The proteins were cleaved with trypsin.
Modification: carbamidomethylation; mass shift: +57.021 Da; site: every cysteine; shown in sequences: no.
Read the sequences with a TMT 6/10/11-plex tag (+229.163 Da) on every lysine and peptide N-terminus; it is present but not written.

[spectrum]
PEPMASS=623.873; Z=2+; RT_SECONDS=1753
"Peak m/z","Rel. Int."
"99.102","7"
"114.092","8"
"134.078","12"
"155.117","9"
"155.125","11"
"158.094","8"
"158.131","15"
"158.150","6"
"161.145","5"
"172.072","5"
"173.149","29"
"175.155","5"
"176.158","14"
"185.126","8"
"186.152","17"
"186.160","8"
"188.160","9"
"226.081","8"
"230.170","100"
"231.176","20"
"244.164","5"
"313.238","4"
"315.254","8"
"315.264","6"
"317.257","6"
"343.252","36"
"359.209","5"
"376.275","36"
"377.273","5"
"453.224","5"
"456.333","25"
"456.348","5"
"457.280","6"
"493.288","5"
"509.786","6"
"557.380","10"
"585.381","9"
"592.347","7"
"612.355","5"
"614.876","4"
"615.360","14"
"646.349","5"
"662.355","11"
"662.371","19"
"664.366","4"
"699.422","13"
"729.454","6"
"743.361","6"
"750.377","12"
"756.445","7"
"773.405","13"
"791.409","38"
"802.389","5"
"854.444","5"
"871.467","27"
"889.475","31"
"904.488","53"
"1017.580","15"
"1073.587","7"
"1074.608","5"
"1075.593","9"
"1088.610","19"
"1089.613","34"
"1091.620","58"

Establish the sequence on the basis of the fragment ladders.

Given a precursor m/z of 623.873 and a charge of 2+, the neutral mass equals 1245.731 Da.

Take water plus a proton (19.018) as the start and read the y series from the C-terminus:
y1 376.275: +357.257 = K(+229.16)
y(n) 662.371: +286.096 = an unread stretch
y(n) 791.409: +129.038 = E
y(n) 904.488: +113.079 = L/I
Intact peptide (MH+) less the final y ion: 342.25 = L/I with the terminal +229.16

b ladder, read from the N-terminal end, beginning with a proton (1.007):
b1 343.252: +342.245 = L/I with the terminal +229.16
b2 456.333: +113.081 = L/I
b3 585.381: +129.048 = E
b4 699.422: +114.041 = N
b5 756.445: +57.023 = G
b6 871.467: +115.022 = D
The last b ion falls 357.26 short of MH+ minus water, which corresponds to K(+229.16)

The matched peptide reads LLENGDK and has a calculated mass of 1245.733 Da. Note that the steps do not separate L from I.

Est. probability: 99%
Fragment matches: 376.28 (y1+), 662.37 (y4+), 791.41 (y5+), 904.49 (y6+), 343.25 (b1+), 456.33 (b2+), 585.38 (b3+), 699.42 (b4+), 756.45 (b5+), 871.47 (b6+), 773.41 (y5-H2O+), 854.44 (b6-NH3+), 315.26 (a1+), 557.38 (a3+), 614.88 (precursor-H2O++), 615.36 (precursor-NH3++), 230.17 (cleaved tag)